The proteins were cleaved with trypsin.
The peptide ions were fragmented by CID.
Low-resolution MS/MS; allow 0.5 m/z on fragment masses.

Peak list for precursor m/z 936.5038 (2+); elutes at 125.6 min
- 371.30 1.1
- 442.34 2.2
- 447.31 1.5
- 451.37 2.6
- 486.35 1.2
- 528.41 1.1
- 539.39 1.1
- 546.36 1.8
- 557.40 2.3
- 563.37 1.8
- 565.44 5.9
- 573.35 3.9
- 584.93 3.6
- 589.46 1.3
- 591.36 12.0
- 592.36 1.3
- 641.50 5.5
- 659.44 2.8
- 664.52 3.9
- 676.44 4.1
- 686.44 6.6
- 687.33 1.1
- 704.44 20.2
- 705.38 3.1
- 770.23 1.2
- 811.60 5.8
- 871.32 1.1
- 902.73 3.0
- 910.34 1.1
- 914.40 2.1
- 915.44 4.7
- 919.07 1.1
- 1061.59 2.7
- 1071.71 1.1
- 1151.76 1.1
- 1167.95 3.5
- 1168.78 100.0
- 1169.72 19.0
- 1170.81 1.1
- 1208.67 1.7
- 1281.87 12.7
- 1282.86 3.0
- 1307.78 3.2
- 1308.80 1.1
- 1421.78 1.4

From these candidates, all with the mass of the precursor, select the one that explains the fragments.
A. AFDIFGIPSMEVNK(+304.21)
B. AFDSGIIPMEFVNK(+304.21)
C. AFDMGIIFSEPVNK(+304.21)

Select B (AFDSGIIPMEFVNK(+304.21)). b and y ions that find a matching peak: 8 for A, 16 for B and 8 for C.

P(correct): 0.99
Explained peaks: 451.37 y1+; 565.44 y2+; 664.52 y3+; 811.60 y4+; 1071.71 y6+; 1168.78 y7+; 584.93 y7++; 1281.87 y8+; 641.50 y8++; 591.36 b6+; 704.44 b7+; 1061.59 b10+; 1208.67 b11+; 1307.78 b12+; 1421.78 b13+; 573.35 b6-H2O+; 686.44 b7-H2O+; 914.40 b9-H2O+; 676.44 a7+; 592.36 b6+ isotope; 687.33 b7-H2O+ isotope; 705.38 b7+ isotope; 1169.72 y7+ isotope; 1282.86 y8+ isotope; 1308.80 b12+ isotope